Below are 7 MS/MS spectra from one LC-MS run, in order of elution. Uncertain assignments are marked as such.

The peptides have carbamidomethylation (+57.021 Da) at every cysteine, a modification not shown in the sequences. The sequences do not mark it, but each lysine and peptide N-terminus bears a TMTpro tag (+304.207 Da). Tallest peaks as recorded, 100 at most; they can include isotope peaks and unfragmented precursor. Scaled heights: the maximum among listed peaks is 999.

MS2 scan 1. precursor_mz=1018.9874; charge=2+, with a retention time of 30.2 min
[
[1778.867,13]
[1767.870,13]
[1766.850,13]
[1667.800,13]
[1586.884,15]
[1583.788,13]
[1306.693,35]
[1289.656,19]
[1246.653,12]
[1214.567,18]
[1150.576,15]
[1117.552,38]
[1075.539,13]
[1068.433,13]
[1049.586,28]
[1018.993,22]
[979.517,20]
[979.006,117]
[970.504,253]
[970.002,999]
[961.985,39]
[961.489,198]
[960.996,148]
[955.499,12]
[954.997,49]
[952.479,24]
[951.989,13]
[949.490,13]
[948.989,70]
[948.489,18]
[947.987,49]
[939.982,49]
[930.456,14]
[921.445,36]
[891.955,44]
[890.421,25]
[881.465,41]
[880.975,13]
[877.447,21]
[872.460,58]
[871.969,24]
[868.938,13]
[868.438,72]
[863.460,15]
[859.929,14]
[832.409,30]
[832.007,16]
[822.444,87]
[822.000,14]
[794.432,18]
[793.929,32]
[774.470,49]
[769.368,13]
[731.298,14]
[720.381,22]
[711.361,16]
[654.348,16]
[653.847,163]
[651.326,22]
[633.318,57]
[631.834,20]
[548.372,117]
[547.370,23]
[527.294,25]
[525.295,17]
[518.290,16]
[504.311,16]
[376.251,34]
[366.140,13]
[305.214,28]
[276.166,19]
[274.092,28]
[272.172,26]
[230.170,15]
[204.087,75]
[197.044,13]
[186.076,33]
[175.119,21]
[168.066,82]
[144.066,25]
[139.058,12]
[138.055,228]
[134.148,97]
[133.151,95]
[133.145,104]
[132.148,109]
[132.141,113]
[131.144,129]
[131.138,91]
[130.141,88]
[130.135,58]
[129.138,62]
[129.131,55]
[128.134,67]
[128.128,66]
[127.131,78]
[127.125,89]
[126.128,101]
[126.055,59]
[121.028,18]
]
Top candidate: S(+79.97)GSDAGEARPPTPASPR
Conf.: 80%
Competing matches: SGS(+79.97)DAGEARPPTPASPR, probability 15%
Taxon: Homo sapiens
Assignments for the leading candidate: 175.119 (y1), 272.172 (y2), 527.294 (y5), 822.444 (y8), 1049.586 (y10), 525.295 (y10²⁺), 1306.693 (y13), 653.847 (y13²⁺), 711.361 (y14²⁺), 731.298 (b4), 1289.656 (y13-NH3), 518.290 (b3-H3PO4), 633.318 (b4-H3PO4), 890.421 (b7-H3PO4), 1117.552 (b9-H3PO4), 970.002 (parent-H3PO4²⁺), 1018.993 (parent²⁺), 305.214 (tag ion), 126.128 (reporter ion), 127.125 (reporter ion), 127.131 (reporter ion), 128.128 (reporter ion), 128.134 (reporter ion), 129.131 (reporter ion), 129.138 (reporter ion), 130.135 (reporter ion), 130.141 (reporter ion), 131.138 (reporter ion), 131.144 (reporter ion), 132.141 (reporter ion), 132.148 (reporter ion), 133.145 (reporter ion), 133.151 (reporter ion), 134.148 (reporter ion), 654.348 (y13²⁺ 13C), 970.504 (parent-H3PO4²⁺ 13C)

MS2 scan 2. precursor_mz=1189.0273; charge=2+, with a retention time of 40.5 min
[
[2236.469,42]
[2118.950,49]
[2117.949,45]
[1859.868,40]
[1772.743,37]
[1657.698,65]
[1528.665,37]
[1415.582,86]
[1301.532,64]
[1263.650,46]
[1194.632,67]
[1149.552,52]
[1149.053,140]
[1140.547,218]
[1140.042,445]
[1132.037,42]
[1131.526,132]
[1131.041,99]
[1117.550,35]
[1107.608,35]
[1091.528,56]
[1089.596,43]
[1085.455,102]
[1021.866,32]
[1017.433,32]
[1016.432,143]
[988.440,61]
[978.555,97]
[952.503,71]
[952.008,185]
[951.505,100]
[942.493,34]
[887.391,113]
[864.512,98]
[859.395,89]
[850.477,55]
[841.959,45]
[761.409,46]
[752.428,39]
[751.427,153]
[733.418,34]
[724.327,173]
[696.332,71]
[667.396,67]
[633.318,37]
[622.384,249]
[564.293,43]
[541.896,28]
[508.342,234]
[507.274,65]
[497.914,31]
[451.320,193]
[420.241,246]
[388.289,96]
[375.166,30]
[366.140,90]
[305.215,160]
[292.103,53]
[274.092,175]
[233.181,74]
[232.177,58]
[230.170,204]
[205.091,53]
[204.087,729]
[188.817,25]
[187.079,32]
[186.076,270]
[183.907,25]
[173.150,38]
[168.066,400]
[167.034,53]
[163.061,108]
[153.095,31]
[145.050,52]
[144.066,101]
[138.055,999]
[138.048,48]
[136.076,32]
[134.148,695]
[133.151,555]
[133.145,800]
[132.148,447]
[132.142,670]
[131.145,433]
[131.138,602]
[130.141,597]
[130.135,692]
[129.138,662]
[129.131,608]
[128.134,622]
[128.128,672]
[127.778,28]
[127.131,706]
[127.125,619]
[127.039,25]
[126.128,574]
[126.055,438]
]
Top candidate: DSGCYES(+79.97)SENLENGK
Conf.: 95%
Chemical formula: C82[13C]14H152N21[15N]4O40PS | Calculated mass: 2376.0438 Da | Matched intensity: 70% | Bonds covered: 14 of 14 | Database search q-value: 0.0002 | Taxon: Homo sapiens
Assignments: 451.320 (y1), 508.342 (y2), 622.384 (y3), 751.427 (y4), 864.512 (y5), 978.555 (y6), 1107.608 (y7), 1194.632 (y8), 420.241 (b1), 507.274 (b2), 564.293 (b3), 724.327 (b4), 887.391 (b5), 1016.432 (b6), 733.418 (y4-H2O), 1089.596 (y7-H2O), 1263.650 (y9-H3PO4), 1085.455 (b7-H3PO4), 1301.532 (b9-H3PO4), 1415.582 (b10-H3PO4), 1528.665 (b11-H3PO4), 1657.698 (b12-H3PO4), 696.332 (a4), 859.395 (a5), 988.440 (a6), 1140.042 (parent-H3PO4²⁺), 136.076 (imm(Y)), 305.215 (tag ion), 126.128 (reporter ion), 127.125 (reporter ion), 127.131 (reporter ion), 128.128 (reporter ion), 128.134 (reporter ion), 129.131 (reporter ion), 129.138 (reporter ion), 130.135 (reporter ion), 130.141 (reporter ion), 131.138 (reporter ion), 131.145 (reporter ion), 132.142 (reporter ion), 132.148 (reporter ion), 133.145 (reporter ion), 133.151 (reporter ion), 134.148 (reporter ion), 752.428 (y4 13C), 1017.433 (b6 13C), 1140.547 (parent-H3PO4²⁺ 13C)

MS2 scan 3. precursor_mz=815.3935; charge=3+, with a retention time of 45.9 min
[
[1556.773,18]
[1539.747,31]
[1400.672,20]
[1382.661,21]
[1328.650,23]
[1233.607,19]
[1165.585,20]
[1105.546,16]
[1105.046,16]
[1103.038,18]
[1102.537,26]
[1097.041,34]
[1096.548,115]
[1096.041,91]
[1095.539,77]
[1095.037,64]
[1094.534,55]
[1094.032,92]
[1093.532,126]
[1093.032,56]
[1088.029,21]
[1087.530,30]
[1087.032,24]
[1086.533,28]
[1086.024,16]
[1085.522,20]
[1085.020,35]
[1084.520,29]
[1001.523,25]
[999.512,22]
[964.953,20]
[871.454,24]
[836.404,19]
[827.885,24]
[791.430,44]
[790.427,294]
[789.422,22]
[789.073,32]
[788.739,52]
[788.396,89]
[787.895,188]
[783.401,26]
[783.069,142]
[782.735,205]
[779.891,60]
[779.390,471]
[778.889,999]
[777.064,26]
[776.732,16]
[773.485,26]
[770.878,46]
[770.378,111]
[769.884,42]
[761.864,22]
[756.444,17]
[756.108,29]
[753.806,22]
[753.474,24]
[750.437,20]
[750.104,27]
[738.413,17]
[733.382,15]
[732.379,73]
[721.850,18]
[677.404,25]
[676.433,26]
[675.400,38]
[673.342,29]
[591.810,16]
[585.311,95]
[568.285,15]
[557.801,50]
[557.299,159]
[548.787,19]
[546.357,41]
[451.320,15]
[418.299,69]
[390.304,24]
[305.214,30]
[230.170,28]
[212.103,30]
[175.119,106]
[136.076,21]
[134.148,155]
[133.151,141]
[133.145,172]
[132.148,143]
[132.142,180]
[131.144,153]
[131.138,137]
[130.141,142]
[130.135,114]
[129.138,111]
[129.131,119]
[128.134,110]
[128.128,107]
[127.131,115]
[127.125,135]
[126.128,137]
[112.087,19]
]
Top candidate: LQEDPNYS(+79.97)PQRFPNAQR
Conf.: 99%
Chemical formula: C97[13C]7H160N29[15N]2O35P | Calculated mass: 2443.1606 Da | Matched intensity: 73% | Bonds covered: 9 of 16 | Taxon: Homo sapiens
Assignments: 175.119 (y1), 585.311 (y5), 732.379 (y6), 557.299 (y9²⁺), 827.885 (y13²⁺), 418.299 (b1), 546.357 (b2), 675.400 (b3), 790.427 (b4), 1001.523 (b6), 568.285 (y5-NH3), 871.454 (y7-NH3), 999.512 (y8-NH3), 548.787 (y9-NH3²⁺), 591.810 (y10-H3PO4²⁺), 673.342 (y11-H3PO4²⁺), 1556.773 (y13-H3PO4), 778.889 (y13-H3PO4²⁺), 836.404 (y14-H3PO4²⁺), 964.953 (y16-H3PO4²⁺), 1233.607 (b8-H3PO4), 390.304 (a1), 782.735 (parent-H3PO4³⁺), 212.103 (PN internal), 112.087 (imm(R-NH3)), 136.076 (imm(Y)), 305.214 (tag ion), 126.128 (reporter ion), 127.125 (reporter ion), 127.131 (reporter ion), 128.128 (reporter ion), 128.134 (reporter ion), 129.131 (reporter ion), 129.138 (reporter ion), 130.135 (reporter ion), 130.141 (reporter ion), 131.138 (reporter ion), 131.144 (reporter ion), 132.142 (reporter ion), 132.148 (reporter ion), 133.145 (reporter ion), 133.151 (reporter ion), 134.148 (reporter ion), 557.801 (y9²⁺ 13C), 733.382 (y6 13C), 779.390 (y13-H3PO4²⁺ 13C), 779.891 (y13-H3PO4²⁺ 13C2), 783.069 (parent-H3PO4³⁺ 13C), 783.401 (parent-H3PO4³⁺ 13C2), 791.430 (b4 13C)

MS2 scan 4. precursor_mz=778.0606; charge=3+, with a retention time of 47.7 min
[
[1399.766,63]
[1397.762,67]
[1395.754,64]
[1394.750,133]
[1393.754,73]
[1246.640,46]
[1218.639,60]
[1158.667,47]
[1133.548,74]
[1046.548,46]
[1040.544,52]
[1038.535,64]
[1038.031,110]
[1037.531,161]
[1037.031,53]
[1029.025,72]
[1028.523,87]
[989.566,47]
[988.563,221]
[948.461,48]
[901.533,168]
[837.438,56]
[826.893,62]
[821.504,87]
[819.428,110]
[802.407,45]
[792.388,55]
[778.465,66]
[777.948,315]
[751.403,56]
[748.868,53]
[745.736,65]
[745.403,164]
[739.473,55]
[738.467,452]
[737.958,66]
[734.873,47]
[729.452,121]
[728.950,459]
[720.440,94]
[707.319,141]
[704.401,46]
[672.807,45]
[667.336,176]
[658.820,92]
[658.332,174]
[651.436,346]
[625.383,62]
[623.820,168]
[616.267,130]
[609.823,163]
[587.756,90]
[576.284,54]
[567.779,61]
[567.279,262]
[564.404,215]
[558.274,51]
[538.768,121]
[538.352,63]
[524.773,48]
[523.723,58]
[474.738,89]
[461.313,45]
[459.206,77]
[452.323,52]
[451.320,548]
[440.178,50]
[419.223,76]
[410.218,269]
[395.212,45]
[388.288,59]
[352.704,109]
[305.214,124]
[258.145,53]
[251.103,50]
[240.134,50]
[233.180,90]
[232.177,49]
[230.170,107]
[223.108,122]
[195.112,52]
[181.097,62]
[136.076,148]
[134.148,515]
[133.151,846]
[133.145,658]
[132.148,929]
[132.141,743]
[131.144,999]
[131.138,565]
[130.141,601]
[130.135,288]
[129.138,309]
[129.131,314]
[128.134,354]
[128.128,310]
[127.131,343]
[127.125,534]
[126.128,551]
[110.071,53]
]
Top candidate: RSSS(+79.97)DEQGLSYSSLK
Conf.: 65%
Competing matches: RSS(+79.97)SDEQGLSYSSLK, probability 20%; RS(+79.97)SSDEQGLSYSSLK, probability 10%
Taxon: Homo sapiens
Assignments for the leading candidate: 451.320 (y1), 564.404 (y2), 651.436 (y3), 738.467 (y4), 901.533 (y5), 988.563 (y6), 1158.667 (y8), 461.313 (b1), 459.206 (b5²⁺), 523.723 (b6²⁺), 587.756 (b7²⁺), 616.267 (b8²⁺), 672.807 (b9²⁺), 1397.762 (y10-H2O), 704.401 (b4-H3PO4), 352.704 (b4-H3PO4²⁺), 819.428 (b5-H3PO4), 410.218 (b5-H3PO4²⁺), 474.738 (b6-H3PO4²⁺), 538.768 (b7-H3PO4²⁺), 1133.548 (b8-H3PO4), 567.279 (b8-H3PO4²⁺), 1246.640 (b9-H3PO4), 623.820 (b9-H3PO4²⁺), 667.336 (b10-H3PO4²⁺), 707.319 (b10-H2O²⁺), 748.868 (b11-H3PO4²⁺), 792.388 (b12-H3PO4²⁺), 745.403 (parent-H3PO4³⁺), 223.108 (SY-CO internal), 240.134 (GLS-H2O internal), 251.103 (SY internal), 258.145 (GLS internal), 136.076 (imm(Y)), 305.214 (tag ion), 126.128 (reporter ion), 127.125 (reporter ion), 127.131 (reporter ion), 128.128 (reporter ion), 128.134 (reporter ion), 129.131 (reporter ion), 129.138 (reporter ion), 130.135 (reporter ion), 130.141 (reporter ion), 131.138 (reporter ion), 131.144 (reporter ion), 132.141 (reporter ion), 132.148 (reporter ion), 133.145 (reporter ion), 133.151 (reporter ion), 134.148 (reporter ion), 452.323 (y1 13C), 567.779 (b8-H3PO4²⁺ 13C), 739.473 (y4 13C), 745.736 (parent-H3PO4³⁺ 13C), 989.566 (y6 13C)

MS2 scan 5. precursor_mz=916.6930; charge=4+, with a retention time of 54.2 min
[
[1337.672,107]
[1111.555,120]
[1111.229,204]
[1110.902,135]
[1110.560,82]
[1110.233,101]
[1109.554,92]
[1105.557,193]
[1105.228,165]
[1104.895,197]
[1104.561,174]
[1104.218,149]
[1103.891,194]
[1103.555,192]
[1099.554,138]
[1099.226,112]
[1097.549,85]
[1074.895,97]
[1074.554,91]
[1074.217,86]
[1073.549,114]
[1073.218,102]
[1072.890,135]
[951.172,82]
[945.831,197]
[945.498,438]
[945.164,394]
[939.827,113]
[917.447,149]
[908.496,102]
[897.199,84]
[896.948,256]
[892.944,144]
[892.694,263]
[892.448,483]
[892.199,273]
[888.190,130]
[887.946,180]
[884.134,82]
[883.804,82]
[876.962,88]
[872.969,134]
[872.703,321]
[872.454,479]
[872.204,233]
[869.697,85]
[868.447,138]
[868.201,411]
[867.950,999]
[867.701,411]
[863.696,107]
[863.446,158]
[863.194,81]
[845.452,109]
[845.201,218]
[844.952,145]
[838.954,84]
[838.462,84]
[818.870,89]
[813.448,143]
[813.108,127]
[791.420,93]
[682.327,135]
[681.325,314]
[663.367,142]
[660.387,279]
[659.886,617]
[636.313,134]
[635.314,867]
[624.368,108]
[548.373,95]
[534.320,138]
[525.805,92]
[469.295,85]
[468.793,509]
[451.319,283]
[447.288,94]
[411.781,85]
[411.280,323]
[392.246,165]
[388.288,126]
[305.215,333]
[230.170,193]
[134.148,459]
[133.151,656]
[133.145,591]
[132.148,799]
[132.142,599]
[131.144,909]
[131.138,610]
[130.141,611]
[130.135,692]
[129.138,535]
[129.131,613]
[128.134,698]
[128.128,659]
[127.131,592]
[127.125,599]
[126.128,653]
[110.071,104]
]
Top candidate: SCT(+79.97)PSPDQISHRAS(+79.97)LEDAPVDDLTRK
Conf.: 45%
Competing matches: SCT(+79.97)PS(+79.97)PDQISHRASLEDAPVDDLTRK, probability 30%; SCT(+79.97)PSPDQIS(+79.97)HRASLEDAPVDDLTRK, probability 10%; SCTPS(+79.97)PDQISHRAS(+79.97)LEDAPVDDLTRK, probability 10%
Taxon: Homo sapiens
Assignments for the leading candidate: 451.319 (y1), 411.280 (y4²⁺), 468.793 (y5²⁺), 624.368 (y8²⁺), 659.886 (y9²⁺), 838.462 (y12²⁺), 392.246 (b1), 872.969 (y13-H3PO4²⁺), 908.496 (y14-H3PO4²⁺), 635.314 (b3-H3PO4), 892.199 (parent-H3PO4⁴⁺), 110.071 (imm(H)), 305.215 (tag ion), 126.128 (reporter ion), 127.125 (reporter ion), 127.131 (reporter ion), 128.128 (reporter ion), 128.134 (reporter ion), 129.131 (reporter ion), 129.138 (reporter ion), 130.135 (reporter ion), 130.141 (reporter ion), 131.138 (reporter ion), 131.144 (reporter ion), 132.142 (reporter ion), 132.148 (reporter ion), 133.145 (reporter ion), 133.151 (reporter ion), 134.148 (reporter ion), 411.781 (y4²⁺ 13C), 469.295 (y5²⁺ 13C), 636.313 (b3-H3PO4 13C), 660.387 (y9²⁺ 13C), 892.448 (parent-H3PO4⁴⁺ 13C), 892.694 (parent-H3PO4⁴⁺ 13C2), 892.944 (parent-H3PO4⁴⁺ 13C3)

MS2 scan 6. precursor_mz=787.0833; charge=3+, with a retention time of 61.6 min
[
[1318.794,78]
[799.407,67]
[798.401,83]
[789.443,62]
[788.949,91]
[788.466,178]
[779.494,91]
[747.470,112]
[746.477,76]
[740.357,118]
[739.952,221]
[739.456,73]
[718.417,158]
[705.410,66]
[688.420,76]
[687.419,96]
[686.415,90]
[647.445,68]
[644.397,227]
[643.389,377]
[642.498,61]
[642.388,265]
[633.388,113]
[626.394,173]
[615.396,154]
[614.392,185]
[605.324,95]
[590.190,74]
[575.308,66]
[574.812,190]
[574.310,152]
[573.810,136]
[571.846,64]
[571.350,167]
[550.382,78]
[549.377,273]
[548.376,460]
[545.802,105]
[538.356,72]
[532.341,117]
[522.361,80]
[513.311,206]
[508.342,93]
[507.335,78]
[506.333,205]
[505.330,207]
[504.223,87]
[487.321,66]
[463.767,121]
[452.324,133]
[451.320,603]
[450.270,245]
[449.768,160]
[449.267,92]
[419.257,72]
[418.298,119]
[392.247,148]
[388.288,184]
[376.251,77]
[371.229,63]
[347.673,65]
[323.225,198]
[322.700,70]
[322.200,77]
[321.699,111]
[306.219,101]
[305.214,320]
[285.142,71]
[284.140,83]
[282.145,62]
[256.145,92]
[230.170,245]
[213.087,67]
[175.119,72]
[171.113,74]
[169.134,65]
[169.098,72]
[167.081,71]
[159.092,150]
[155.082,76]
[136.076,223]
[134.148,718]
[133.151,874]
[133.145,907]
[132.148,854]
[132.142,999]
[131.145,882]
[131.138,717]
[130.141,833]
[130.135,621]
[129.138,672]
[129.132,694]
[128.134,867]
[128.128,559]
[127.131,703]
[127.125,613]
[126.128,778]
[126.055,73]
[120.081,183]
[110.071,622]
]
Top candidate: SLHPWYGITPTSS(+79.97)PK
Conf.: 35%
Competing matches: SLHPWYGIT(+79.97)PTSSPK, probability 20%; SLHPWY(+79.97)GITPTSSPK, probability 15%; SLHPWYGITPTS(+79.97)SPK, probability 10%; anything else, probability 20%
Taxon: Homo sapiens
Assignments for the leading candidate: 451.320 (y1), 548.376 (y2), 392.247 (b1), 505.330 (b2), 642.388 (b3), 321.699 (b3²⁺), 739.456 (b4), 487.321 (b2-H2O), 614.392 (a3), 504.223 (PWYG internal), 110.071 (imm(H)), 136.076 (imm(Y)), 159.092 (imm(W)), 305.214 (tag ion), 126.128 (reporter ion), 127.125 (reporter ion), 127.131 (reporter ion), 128.128 (reporter ion), 128.134 (reporter ion), 129.132 (reporter ion), 129.138 (reporter ion), 130.135 (reporter ion), 130.141 (reporter ion), 131.138 (reporter ion), 131.145 (reporter ion), 132.142 (reporter ion), 132.148 (reporter ion), 133.145 (reporter ion), 133.151 (reporter ion), 134.148 (reporter ion), 306.219 (tag ion 13C), 322.200 (b3²⁺ 13C), 452.324 (y1 13C), 549.377 (y2 13C), 550.382 (y2 13C2), 615.396 (a3 13C)

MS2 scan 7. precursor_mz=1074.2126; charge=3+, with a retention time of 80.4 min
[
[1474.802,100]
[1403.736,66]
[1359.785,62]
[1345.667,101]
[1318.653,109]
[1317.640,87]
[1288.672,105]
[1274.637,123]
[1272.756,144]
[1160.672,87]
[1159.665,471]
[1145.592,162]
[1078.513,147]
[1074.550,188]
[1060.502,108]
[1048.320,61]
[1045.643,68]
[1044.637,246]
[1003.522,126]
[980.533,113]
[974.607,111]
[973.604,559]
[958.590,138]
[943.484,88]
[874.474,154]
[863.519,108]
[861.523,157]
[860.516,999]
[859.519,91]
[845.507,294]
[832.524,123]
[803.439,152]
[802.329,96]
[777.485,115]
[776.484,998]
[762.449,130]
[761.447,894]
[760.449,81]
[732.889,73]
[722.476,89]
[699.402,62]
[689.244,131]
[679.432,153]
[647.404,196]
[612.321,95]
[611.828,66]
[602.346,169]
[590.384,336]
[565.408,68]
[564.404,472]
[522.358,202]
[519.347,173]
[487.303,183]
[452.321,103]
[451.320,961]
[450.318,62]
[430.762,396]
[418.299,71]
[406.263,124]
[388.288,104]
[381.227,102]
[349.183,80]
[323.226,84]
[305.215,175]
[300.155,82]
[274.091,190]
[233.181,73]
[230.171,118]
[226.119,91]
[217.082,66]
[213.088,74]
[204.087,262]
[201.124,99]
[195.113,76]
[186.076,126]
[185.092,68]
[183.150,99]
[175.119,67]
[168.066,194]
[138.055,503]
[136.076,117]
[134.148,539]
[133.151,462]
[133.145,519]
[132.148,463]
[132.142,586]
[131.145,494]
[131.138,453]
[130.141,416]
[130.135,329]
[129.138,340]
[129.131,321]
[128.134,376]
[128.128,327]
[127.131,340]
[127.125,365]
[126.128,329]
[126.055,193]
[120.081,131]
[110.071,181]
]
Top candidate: TLAGNVIADLSDSSADSENLS(+79.97)PDIK
Conf.: 99%
Chemical formula: C121[13C]14H225N30[15N]4O53P | Calculated mass: 3219.6045 Da | Matched intensity: 71% | Bonds covered: 17 of 24 | Taxon: Homo sapiens
Assignments: 451.320 (y1), 564.404 (y2), 679.432 (y3), 776.484 (y4), 943.484 (y5), 406.263 (b1), 519.347 (b2), 590.384 (b3), 647.404 (b4), 761.447 (b5), 860.516 (b6), 973.604 (b7), 1044.637 (b8), 1159.665 (b9), 1272.756 (b10), 1359.785 (b11), 1474.802 (b12), 845.507 (y5-H3PO4), 958.590 (y6-H3PO4), 1403.736 (y10-H3PO4), 832.524 (a6), 185.092 (PD-CO internal), 201.124 (LS internal), 213.088 (PD internal), 217.082 (SE internal), 300.155 (IAD internal), 305.215 (tag ion), 126.128 (reporter ion), 127.125 (reporter ion), 127.131 (reporter ion), 128.128 (reporter ion), 128.134 (reporter ion), 129.131 (reporter ion), 129.138 (reporter ion), 130.135 (reporter ion), 130.141 (reporter ion), 131.138 (reporter ion), 131.145 (reporter ion), 132.142 (reporter ion), 132.148 (reporter ion), 133.145 (reporter ion), 133.151 (reporter ion), 134.148 (reporter ion), 452.321 (y1 13C), 565.408 (y2 13C), 762.449 (b5 13C), 777.485 (y4 13C), 861.523 (b6 13C), 974.607 (b7 13C), 1045.643 (b8 13C), 1160.672 (b9 13C)

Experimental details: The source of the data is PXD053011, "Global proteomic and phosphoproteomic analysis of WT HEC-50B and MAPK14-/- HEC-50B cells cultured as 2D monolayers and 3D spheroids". Sample species: Homo sapiens. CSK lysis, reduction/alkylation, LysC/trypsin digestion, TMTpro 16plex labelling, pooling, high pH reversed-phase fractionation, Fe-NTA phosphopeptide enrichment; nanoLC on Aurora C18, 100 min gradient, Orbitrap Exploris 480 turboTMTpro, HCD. Recorded for this sample: strain: HEC-50B; material: cells; time: 12 days culture; extract: phosphopeptides (Fe-NTA enrichment); mixed conditions: wild type and MAPK14 knockout, 2D monolayer and 3D spheroid; fraction: 4. The sample was digested using trypsin. Recorded with HCD fragmentation (instrument: Orbitrap Exploris 480).